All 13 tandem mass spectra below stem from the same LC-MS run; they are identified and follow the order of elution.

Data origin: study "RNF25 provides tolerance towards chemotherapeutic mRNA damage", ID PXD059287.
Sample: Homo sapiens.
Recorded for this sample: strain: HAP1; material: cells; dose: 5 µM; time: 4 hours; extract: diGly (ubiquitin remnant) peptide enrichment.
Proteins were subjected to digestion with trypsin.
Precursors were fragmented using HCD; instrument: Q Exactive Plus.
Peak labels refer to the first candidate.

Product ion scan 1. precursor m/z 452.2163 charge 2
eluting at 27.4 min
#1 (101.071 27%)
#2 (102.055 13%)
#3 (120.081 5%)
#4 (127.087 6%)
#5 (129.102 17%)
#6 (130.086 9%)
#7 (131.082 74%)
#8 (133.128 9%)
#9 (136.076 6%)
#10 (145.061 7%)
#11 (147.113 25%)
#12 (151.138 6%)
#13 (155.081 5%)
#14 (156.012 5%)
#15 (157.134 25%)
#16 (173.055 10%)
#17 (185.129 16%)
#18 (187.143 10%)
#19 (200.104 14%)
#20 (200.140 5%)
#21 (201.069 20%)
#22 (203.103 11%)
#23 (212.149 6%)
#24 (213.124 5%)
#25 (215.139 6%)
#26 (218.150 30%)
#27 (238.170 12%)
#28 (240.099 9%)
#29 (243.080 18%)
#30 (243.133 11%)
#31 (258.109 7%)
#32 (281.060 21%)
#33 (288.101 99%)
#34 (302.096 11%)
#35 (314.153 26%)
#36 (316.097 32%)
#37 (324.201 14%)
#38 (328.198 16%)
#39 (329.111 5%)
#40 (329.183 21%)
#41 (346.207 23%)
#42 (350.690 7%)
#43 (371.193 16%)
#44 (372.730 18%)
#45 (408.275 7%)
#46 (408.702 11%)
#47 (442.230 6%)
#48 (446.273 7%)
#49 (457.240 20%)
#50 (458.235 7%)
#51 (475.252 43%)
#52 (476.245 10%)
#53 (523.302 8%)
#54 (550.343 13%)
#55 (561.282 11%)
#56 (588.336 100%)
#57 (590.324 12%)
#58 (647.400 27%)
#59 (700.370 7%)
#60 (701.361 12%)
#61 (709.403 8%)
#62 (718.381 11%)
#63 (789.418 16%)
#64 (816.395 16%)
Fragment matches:
- Imm-Q, 101.071
- Imm-E, 102.055
- y1-H2O, 129.102
- y1-NH3, 130.086
- y1, 147.113
- y2-H2O, 200.140
- y2, 218.150
- a2, 288.101
- b2, 316.097
- y3-H2O, 328.198
- y3-NH3, 329.183
- y3, 346.207
- int. LEQ, 371.193
- y6++, 408.702
- int. LEQA, 442.230
- y4-H2O, 457.240
- y4, 475.252
- y5, 588.336
- y6, 816.395
Hits:
1. SC[+125.0477]LEQAK, probability 90%

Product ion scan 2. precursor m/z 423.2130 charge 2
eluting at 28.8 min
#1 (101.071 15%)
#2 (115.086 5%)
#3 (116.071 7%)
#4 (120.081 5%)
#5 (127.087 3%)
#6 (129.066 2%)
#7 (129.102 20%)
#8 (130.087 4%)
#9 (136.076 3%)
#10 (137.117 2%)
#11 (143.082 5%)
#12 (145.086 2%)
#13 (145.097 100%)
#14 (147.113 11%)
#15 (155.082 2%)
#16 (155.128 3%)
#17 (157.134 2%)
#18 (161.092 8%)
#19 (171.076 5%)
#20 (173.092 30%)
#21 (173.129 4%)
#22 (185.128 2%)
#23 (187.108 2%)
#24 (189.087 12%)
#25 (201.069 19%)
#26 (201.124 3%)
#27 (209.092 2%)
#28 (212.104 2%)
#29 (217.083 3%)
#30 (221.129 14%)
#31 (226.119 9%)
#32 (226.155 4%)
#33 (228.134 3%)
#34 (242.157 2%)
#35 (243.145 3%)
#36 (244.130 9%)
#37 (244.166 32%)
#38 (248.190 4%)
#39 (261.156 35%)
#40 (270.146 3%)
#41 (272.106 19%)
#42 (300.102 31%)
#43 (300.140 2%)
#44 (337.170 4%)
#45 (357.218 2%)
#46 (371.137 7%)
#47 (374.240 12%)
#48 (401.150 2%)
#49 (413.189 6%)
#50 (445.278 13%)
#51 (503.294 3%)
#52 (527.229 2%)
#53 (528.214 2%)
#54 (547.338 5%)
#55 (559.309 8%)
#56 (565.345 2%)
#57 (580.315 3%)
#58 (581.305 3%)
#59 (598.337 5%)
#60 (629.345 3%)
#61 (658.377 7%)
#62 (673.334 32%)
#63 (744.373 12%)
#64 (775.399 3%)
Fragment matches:
- y1-H2O, 129.102
- y1-NH3, 130.087
- a2, 145.097
- y1, 147.113
- b2-H2O, 155.082
- int. AI-CO, 157.134
- b2, 173.092
- int. AI, 185.128
- int. IN, 228.134
- y2-H2O, 243.145
- y2-NH3, 244.130
- y2, 261.156
- int. AC[+125.0477]-CO, 272.106
- int. AC[+125.0477], 300.102
- y5++, 337.170
- y3-NH3, 357.218
- int. AC[+125.0477]A, 371.137
- y3, 374.240
- b3, 401.150
- int. C[+125.0477]AI, 413.189
- y4, 445.278
- int. C[+125.0477]AIN, 527.229
- y5, 673.334
- y6, 744.373
Hits:
1. TAC[+125.0477]AINK, probability 90%

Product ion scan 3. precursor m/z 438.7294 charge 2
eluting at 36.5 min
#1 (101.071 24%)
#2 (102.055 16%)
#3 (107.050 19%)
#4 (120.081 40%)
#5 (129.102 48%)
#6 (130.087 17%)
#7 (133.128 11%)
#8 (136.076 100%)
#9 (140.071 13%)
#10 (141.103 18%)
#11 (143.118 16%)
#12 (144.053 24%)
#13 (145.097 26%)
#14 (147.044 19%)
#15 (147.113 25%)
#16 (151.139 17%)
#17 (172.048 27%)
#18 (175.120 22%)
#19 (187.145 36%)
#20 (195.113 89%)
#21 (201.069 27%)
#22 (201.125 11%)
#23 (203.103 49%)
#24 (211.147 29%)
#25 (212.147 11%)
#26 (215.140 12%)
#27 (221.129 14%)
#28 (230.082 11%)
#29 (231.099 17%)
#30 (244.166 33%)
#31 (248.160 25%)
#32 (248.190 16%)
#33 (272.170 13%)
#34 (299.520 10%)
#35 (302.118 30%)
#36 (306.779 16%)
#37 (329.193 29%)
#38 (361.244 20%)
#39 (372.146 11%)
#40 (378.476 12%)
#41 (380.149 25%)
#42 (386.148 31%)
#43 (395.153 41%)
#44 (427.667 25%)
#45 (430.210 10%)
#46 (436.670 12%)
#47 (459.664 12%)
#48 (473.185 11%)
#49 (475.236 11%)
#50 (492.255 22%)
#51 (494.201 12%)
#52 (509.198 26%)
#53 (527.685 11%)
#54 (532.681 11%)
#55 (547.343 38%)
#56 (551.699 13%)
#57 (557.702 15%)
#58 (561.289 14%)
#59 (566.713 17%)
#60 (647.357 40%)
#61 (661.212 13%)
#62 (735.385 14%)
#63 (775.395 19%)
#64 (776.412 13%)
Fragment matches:
- y1-H2O, 129.102
- y1-NH3, 130.087
- y1, 147.113
- y2, 248.160
- a2, 302.118
- y3, 361.244
- p-NH3++, 430.210
- y5, 547.343
- y6, 775.395
Hits:
1. TC[+125.0477]SVLTK, probability 90%

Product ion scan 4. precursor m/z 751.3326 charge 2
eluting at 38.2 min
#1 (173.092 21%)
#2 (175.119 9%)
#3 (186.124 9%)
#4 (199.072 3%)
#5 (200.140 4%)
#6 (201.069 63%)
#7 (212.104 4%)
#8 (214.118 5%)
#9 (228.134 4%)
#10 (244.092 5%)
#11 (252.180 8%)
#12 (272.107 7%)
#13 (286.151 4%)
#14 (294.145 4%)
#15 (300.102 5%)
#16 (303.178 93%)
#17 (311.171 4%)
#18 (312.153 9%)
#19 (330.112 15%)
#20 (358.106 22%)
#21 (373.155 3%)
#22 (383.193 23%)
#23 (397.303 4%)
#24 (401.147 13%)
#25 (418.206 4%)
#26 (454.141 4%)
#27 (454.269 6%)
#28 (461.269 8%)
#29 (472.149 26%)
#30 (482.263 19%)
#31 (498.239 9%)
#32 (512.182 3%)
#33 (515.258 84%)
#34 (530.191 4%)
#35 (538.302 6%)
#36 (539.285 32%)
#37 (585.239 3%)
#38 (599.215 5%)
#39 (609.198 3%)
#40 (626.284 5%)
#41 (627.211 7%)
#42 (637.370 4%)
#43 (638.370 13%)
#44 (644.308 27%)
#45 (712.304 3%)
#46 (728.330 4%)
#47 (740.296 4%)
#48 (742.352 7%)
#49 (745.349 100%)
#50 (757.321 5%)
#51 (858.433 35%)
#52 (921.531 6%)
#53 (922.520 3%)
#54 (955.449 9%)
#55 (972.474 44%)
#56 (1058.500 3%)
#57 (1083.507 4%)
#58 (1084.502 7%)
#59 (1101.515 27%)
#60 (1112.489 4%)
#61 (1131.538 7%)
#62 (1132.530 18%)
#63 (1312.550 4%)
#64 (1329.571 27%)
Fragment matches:
- b2, 173.092
- y1, 175.119
- int. NL-CO, 200.140
- int. NL, 228.134
- int. EN, 244.092
- int. AC[+125.0477]-CO, 272.107
- y2-NH3, 286.151
- int. AC[+125.0477], 300.102
- y2, 303.178
- int. C[+125.0477]E-CO, 330.112
- int. C[+125.0477]E, 358.106
- a3, 373.155
- b3, 401.147
- y3, 418.206
- int. C[+125.0477]EN-H2O, 454.141
- int. C[+125.0477]EN, 472.149
- b4-H2O, 512.182
- y4, 515.258
- b4, 530.191
- int. C[+125.0477]ENL, 585.239
- y5-H2O, 626.284
- b5-NH3, 627.211
- y5, 644.308
- y6-NH3, 728.330
- b6-NH3, 740.296
- y6, 745.349
- b6, 757.321
- y7, 858.433
- y8-NH3, 955.449
- y8, 972.474
- y9-H2O, 1083.507
- y9-NH3, 1084.502
- y9, 1101.515
- y10-NH3, 1312.550
- y10, 1329.571
Hits:
1. TAC[+125.0477]ENLTEPDQR, probability 90%

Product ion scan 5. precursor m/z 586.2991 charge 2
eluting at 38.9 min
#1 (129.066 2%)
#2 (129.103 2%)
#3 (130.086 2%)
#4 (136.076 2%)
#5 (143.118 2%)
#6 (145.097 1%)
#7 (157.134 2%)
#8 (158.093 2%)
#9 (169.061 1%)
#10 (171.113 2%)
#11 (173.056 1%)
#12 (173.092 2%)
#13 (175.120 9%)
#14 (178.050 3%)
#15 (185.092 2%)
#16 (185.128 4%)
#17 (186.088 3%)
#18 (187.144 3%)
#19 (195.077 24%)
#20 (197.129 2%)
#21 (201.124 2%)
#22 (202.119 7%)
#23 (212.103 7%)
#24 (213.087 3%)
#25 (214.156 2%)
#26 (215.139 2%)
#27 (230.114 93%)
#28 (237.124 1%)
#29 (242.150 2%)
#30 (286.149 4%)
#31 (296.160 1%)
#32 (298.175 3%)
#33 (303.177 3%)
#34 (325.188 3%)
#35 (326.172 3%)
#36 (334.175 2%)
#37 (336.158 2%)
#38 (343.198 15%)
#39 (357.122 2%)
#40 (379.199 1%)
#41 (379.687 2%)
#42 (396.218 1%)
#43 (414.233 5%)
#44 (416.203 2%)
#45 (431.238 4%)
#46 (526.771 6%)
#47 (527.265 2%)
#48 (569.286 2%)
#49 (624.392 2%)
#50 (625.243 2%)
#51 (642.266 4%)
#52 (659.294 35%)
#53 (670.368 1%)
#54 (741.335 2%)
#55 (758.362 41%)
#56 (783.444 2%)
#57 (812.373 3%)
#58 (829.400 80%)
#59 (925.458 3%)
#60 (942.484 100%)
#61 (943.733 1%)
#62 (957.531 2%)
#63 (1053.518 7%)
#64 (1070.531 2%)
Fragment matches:
- int. AV-CO, 143.118
- int. LA-CO, 157.134
- y1-NH3, 158.093
- int. AV, 171.113
- y1, 175.120
- int. LA, 185.128
- a2, 202.119
- b2-H2O, 212.103
- b2-NH3, 213.087
- int. QL-CO, 214.156
- b2, 230.114
- int. QL, 242.150
- y2-NH3, 286.149
- y2, 303.177
- b3-H2O, 325.188
- b3-NH3, 326.172
- b3, 343.198
- int. C[+125.0477]Q, 357.122
- y5++, 379.687
- b4, 414.233
- y3, 431.238
- y8-NH3++, 527.265
- y4-NH3, 642.266
- y4, 659.294
- y5-NH3, 741.335
- y5, 758.362
- y6-NH3, 812.373
- y6, 829.400
- y7-NH3, 925.458
- y7, 942.484
- y8-NH3, 1053.518
- y8, 1070.531
Hits:
1. TQLAVC[+125.0477]QQR, probability 90%

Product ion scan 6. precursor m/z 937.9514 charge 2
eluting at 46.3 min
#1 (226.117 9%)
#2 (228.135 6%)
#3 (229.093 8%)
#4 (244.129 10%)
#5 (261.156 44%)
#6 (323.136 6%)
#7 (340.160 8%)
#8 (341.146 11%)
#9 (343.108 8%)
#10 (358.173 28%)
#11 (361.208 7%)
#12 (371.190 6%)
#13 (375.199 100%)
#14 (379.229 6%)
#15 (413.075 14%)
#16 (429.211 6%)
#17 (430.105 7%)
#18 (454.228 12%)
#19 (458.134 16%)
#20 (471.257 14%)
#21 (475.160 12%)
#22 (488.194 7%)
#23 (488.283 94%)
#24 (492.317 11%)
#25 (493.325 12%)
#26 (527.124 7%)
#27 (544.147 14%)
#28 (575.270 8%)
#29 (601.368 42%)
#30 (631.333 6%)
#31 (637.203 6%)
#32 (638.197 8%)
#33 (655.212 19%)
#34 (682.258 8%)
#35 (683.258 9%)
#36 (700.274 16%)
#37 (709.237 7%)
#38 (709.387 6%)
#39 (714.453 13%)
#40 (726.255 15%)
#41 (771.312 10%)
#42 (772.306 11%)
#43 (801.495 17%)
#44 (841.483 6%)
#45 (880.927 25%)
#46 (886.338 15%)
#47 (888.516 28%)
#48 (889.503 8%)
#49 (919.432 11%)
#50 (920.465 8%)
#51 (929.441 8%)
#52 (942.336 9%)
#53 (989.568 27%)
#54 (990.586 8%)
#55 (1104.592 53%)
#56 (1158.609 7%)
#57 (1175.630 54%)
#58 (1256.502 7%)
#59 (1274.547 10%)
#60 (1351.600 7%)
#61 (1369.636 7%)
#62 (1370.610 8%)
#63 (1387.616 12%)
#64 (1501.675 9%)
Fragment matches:
- int. IN, 228.135
- int. NN, 229.093
- y2-NH3, 244.129
- y2, 261.156
- b2, 343.108
- y3-NH3, 358.173
- y3, 375.199
- int. DK[+114.0429]A, 429.211
- b3, 458.134
- y4-NH3, 471.257
- y4, 488.283
- y5, 601.368
- b4-H2O, 682.258
- b4, 700.274
- y12++, 709.387
- y6, 714.453
- b5, 771.312
- b6, 886.338
- y8, 888.516
- p-NH3++, 929.441
- y9, 989.568
- y10, 1104.592
- y11-NH3, 1158.609
- y11, 1175.630
- b10, 1274.547
- b11, 1387.616
Hits:
1. C[+125.0477]NDK[+114.0429]ADTSSLIINNK, probability 90%

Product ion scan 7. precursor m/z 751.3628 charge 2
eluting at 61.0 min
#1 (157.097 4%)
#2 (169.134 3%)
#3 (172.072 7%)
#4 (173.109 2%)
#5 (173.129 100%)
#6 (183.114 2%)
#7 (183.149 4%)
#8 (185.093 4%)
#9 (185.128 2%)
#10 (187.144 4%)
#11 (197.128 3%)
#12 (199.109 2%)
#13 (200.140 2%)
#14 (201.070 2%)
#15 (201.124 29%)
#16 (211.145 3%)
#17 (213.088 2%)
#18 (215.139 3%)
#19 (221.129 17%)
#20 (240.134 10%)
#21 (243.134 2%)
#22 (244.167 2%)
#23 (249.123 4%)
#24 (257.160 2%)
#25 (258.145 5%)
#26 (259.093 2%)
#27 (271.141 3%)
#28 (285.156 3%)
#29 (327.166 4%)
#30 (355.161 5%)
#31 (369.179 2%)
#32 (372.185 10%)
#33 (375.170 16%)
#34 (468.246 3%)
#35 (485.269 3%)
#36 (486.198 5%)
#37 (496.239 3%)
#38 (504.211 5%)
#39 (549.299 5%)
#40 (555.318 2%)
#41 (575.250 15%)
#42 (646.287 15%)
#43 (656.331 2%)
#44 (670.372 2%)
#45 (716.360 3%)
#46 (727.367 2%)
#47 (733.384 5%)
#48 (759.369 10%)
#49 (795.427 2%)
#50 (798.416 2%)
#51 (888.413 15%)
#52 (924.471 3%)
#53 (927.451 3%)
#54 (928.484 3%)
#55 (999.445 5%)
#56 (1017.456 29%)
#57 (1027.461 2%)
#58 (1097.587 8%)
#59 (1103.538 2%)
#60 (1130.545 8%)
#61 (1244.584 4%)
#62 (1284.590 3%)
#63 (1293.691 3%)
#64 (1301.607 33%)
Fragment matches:
- int. VG, 157.097
- int. GN, 172.072
- a2, 173.129
- b2-H2O, 183.114
- int. LA, 185.128
- b2, 201.124
- int. IE-CO, 215.139
- b3-H2O, 240.134
- int. IE, 243.134
- b3, 258.145
- int. EE, 259.093
- int. VGN, 271.141
- int. GNI, 285.156
- b4-NH3, 355.161
- b4, 372.185
- y2, 375.170
- b5-NH3, 468.246
- b5, 485.269
- y3-H2O, 486.198
- y3, 504.211
- y4, 575.250
- y5, 646.287
- y6, 759.369
- y7, 888.413
- y8-H2O, 999.445
- y8, 1017.456
- y9, 1130.545
- y10, 1244.584
- y11, 1301.607
Hits:
1. TVGNIEELAAEC[+125.0477]K, probability 90%

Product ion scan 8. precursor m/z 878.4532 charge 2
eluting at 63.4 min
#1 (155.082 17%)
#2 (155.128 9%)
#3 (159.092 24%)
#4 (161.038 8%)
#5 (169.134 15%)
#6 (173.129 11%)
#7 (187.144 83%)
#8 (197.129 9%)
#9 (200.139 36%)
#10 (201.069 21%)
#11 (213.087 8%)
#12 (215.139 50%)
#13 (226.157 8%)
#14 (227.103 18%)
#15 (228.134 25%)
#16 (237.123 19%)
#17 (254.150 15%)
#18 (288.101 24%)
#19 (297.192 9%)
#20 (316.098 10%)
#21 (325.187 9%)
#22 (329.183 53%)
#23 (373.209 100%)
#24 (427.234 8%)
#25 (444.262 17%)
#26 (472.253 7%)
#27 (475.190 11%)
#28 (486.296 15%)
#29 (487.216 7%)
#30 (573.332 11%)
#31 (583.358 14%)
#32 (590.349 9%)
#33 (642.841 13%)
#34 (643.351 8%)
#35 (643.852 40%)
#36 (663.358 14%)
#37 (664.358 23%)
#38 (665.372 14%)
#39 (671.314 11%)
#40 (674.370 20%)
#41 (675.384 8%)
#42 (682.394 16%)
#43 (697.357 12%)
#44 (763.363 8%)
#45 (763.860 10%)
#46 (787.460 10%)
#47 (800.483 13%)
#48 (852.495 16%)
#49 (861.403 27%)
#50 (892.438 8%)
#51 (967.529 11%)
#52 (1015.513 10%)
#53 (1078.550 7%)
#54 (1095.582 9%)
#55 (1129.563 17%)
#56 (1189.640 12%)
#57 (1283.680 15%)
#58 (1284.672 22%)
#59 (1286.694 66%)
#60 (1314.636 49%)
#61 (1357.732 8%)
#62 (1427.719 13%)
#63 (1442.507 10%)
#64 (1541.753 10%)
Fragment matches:
- a2, 187.144
- b2-H2O, 197.129
- b2, 215.139
- b3, 329.183
- y3, 373.209
- y4, 486.296
- y5, 573.332
- y6, 674.370
- y7, 787.460
- y8, 1015.513
- y9, 1129.563
- y11, 1314.636
- y12, 1427.719
- y13, 1541.753
Hits:
1. TLNLGQNC[+125.0477]ITSLPEK, probability 90%

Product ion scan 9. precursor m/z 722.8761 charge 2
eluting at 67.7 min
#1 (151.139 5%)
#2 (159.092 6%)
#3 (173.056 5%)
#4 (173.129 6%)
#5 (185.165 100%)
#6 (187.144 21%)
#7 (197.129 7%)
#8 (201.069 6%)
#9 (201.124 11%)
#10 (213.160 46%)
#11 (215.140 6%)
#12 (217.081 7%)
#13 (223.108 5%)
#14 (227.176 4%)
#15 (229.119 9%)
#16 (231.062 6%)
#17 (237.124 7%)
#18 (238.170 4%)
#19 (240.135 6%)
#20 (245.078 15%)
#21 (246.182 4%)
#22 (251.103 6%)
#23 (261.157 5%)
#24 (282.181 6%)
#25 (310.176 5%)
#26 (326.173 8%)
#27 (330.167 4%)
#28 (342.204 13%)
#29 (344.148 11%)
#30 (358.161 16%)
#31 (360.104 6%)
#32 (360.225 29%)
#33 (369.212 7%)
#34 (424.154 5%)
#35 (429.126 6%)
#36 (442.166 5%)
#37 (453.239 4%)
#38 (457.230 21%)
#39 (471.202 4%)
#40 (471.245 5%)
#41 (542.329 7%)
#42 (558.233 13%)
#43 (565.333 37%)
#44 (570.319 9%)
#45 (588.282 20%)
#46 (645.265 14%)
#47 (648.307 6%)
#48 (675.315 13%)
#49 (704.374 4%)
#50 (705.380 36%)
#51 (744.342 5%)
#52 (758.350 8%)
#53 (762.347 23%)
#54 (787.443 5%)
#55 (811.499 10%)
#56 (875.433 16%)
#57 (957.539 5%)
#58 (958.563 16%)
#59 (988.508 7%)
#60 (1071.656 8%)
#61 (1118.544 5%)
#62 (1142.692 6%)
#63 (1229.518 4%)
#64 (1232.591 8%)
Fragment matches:
- int. LS-CO, 173.129
- a2, 185.165
- int. LS, 201.124
- b2, 213.160
- int. ED-CO, 217.081
- int. IL, 227.176
- int. VE, 229.119
- int. ED, 245.078
- b3, 342.204
- int. VED, 344.148
- int. EDI, 358.161
- y2, 360.225
- b4, 457.230
- int. C[+125.0477]K[+114.0429], 471.202
- int. EDIL, 471.245
- int. SC[+125.0477]K[+114.0429], 558.233
- b5, 570.319
- y3, 588.282
- int. SSC[+125.0477]K[+114.0429], 645.265
- y4, 675.315
- y5-H2O, 744.342
- y5, 762.347
- y6, 875.433
- y7, 988.508
- y9, 1232.591
Hits:
1. LVEDILSSC[+125.0477]K[+114.0429]V, probability 90%

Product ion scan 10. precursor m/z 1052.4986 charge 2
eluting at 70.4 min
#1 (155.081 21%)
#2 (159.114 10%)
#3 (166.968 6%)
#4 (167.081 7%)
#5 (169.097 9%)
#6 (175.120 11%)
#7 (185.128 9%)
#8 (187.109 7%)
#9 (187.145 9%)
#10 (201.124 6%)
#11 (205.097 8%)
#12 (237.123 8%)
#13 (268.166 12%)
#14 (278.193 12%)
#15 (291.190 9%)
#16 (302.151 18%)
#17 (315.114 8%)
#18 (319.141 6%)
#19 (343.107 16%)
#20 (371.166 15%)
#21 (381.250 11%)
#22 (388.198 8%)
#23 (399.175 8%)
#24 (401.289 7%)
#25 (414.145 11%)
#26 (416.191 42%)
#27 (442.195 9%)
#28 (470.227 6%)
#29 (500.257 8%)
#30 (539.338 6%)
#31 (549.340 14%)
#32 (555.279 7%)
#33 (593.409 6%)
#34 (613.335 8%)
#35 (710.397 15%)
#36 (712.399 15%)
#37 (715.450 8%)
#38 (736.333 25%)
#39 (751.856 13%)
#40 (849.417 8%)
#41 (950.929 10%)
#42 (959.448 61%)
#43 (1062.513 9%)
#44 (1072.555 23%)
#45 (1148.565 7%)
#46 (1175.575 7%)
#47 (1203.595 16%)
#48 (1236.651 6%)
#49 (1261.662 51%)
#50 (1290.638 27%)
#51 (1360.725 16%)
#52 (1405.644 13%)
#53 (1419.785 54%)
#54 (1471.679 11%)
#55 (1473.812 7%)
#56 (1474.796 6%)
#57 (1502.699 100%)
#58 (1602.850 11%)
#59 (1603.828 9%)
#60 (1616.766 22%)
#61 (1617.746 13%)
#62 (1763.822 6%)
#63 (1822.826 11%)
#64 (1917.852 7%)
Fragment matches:
- a2, 159.114
- b2-H2O, 169.097
- y1, 175.120
- b2, 187.109
- int. PGF, 302.151
- int. GFN, 319.141
- y3, 401.289
- y6, 715.450
- y12++, 751.856
- y16-NH3++, 950.929
- y16++, 959.448
- y8, 1072.555
- y9, 1203.595
- y10, 1290.638
- y11, 1405.644
- y12, 1502.699
- y13, 1616.766
- y14, 1763.822
Hits:
1. SVPGFNPDSMC[+125.0477]ESQVIIR, probability 90%

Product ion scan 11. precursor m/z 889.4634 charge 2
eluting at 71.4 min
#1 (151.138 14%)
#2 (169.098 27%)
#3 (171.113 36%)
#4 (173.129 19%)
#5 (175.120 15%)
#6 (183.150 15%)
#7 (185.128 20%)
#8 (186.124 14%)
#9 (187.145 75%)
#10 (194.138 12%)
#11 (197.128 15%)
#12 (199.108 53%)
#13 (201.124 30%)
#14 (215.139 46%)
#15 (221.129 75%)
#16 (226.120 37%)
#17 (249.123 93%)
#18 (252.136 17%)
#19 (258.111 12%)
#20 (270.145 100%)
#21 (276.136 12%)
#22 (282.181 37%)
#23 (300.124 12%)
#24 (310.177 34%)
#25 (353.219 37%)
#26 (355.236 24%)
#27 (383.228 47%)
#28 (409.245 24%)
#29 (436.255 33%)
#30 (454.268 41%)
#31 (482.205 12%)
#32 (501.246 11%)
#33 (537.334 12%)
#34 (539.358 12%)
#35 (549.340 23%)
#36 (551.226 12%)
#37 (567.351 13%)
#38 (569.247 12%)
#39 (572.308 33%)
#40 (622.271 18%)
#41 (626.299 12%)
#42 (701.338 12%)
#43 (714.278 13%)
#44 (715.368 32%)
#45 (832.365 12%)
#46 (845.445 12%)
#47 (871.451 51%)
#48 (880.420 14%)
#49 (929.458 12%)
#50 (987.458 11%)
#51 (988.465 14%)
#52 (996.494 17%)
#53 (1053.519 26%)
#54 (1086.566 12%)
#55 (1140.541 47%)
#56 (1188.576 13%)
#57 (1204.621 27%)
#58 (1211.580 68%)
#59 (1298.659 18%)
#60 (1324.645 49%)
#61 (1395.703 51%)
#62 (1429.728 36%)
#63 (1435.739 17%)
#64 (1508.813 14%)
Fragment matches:
- int. PA, 169.098
- a2, 171.113
- int. AL, 185.128
- b2, 199.108
- b3-H2O, 252.136
- b3, 270.145
- int. PAL, 282.181
- y2, 310.177
- int. PALA, 353.219
- a4, 355.236
- b4, 383.228
- y3, 409.245
- b5-H2O, 436.255
- b5, 454.268
- int. GPC[+125.0477]V, 482.205
- a6, 539.358
- b6-H2O, 549.340
- b6, 567.351
- y4, 572.308
- y7, 996.494
- y9, 1140.541
- y10, 1211.580
- y12, 1395.703
Hits:
1. TPALALASGPC[+125.0477]VYVYK, probability 90%

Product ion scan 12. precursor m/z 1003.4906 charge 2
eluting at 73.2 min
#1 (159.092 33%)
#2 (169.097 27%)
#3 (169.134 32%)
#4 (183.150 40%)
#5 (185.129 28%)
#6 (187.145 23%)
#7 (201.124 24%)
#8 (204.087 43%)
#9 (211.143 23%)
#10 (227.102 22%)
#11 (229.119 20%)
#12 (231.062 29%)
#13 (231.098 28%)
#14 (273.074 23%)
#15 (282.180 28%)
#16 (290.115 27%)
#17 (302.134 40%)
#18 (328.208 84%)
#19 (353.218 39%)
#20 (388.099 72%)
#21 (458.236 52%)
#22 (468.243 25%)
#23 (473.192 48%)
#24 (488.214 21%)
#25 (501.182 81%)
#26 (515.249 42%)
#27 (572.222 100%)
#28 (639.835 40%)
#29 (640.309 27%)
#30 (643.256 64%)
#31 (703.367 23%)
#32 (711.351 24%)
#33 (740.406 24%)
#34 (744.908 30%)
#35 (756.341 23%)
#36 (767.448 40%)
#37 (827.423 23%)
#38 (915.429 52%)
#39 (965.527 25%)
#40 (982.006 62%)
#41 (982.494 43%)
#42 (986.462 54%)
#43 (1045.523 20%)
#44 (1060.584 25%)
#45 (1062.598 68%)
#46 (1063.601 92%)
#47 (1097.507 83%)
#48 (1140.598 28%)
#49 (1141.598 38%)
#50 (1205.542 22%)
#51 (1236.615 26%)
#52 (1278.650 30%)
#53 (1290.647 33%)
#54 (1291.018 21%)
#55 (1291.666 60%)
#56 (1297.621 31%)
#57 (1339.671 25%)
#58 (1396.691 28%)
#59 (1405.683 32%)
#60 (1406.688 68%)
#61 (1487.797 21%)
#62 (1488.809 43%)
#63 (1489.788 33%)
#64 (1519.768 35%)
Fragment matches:
- Imm-W, 159.092
- b2, 231.098
- b3, 302.134
- y4, 458.236
- b4, 488.214
- y7, 767.448
- y9, 965.527
- y10, 1062.598
- y11, 1290.647
- y12, 1405.683
Hits:
1. TEAWLDC[+125.0477]PPTPVLPEGR, probability 90%

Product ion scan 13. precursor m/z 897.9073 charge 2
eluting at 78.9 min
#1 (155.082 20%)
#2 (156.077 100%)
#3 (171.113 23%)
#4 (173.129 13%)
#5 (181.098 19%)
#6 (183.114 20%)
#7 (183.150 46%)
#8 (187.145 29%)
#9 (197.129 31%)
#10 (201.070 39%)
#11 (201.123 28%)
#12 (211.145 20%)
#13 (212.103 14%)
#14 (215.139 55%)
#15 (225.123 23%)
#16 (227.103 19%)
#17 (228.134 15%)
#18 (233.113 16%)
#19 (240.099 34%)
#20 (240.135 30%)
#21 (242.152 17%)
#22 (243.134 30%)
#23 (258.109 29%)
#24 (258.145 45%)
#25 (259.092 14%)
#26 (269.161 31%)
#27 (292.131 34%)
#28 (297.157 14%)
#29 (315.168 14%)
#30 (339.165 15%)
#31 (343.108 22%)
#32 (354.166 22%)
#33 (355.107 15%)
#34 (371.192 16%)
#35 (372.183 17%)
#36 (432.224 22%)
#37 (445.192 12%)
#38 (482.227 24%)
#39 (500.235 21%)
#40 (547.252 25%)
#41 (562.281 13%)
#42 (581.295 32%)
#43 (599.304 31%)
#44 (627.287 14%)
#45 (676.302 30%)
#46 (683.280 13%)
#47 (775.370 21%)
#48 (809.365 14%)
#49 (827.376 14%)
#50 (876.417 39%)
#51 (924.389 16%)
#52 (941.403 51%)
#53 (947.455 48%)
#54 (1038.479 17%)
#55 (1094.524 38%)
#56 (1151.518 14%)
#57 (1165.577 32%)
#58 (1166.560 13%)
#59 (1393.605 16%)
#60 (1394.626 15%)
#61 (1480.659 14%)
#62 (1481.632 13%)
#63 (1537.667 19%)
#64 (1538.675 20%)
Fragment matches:
- y1, 156.077
- int. GIG, 228.134
- b3-H2O, 240.135
- b3, 258.145
- y2, 269.161
- b4-H2O, 297.157
- b4, 315.168
- y3, 432.224
- int. TVED, 445.192
- y4, 547.252
- y5, 676.302
- b7-H2O, 683.280
- y6, 775.370
- y7, 876.417
- y8, 947.455
- y9, 1094.524
- y11, 1393.605
- y12, 1480.659
- y13, 1537.667
- y13 13C, 1538.675
Hits:
1. SGIGSC[+125.0477]AFATVEDYLH, probability 90%